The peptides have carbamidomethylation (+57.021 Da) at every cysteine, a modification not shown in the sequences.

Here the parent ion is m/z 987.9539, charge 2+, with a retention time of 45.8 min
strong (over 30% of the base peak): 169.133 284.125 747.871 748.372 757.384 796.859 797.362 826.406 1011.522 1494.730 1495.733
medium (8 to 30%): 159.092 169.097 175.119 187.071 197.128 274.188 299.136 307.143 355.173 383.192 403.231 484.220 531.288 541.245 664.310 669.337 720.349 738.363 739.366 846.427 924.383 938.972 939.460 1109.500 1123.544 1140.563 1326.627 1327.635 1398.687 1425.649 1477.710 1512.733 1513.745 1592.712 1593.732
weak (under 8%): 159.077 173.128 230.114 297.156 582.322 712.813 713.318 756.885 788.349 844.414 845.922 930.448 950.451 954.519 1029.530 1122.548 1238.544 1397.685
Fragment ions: 175.119 = y1+ +R | 274.188 = y2+ +V | 403.231 = y3+ +E | 531.288 = y4+ +Q | 757.384 = y6+ +PE | 924.383 = y7+ +S(+79.97) | 1109.500 = y9+ +GK | 1238.544 = y10+ +E | 712.813 = y11++ +W | 1592.712 = y13+ +PA | 796.859 = y13++ | 187.071 = b2+ +GE | 284.125 = b3+ +P | 383.192 = b4+ +V | 826.406 = y7-H3PO4+ | 1011.522 = y9-H3PO4+ | 1140.563 = y10-H3PO4+ | 1397.685 = y12-H3PO4+ | 1494.730 = y13-H3PO4+ | 747.871 = y13-H3PO4++ | 788.349 = y13-NH3++ | 159.077 = a2+ | 938.972 = prec-H3PO4++ | 169.097 = int. PA | 169.133 = int. PV-CO | 197.128 = int. PV | 484.220 = int. PAWE | 541.245 = int. PAWEG | 669.337 = int. PAWEGK | 159.092 = W immonium | 713.318 = y11++ isotope | 748.372 = y13-H3PO4++ isotope | 797.362 = y13++ isotope | 1398.687 = y12-H3PO4+ isotope | 1495.733 = y13-H3PO4+ isotope
Top candidate: GEPVPAWEGKS(+79.97)PEQEVR
Chance of being right: 99%
Modifications: phosphorylation on S11 | Molecular formula: C83H128N23O31P | Intensity explained: 77% | Bond coverage: 12 of 16 | Species: Mus musculus | Stretches of unproven order: G1-E2, P5-A6, G9-K10, P12-E13

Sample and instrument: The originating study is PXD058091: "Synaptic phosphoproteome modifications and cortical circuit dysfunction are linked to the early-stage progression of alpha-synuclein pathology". Sample species: Mus musculus. Conditions of this sample: strain: C57; material: sensorimotor cortex homogenate; treatment: monomeric alpha-synuclein (control); time: 3 months post-injection; extract: phosphopeptide enrichment (PolyMAC). The sample was digested using trypsin. The fragmentation method was HCD, and the measurements were made on Orbitrap Fusion Lumos.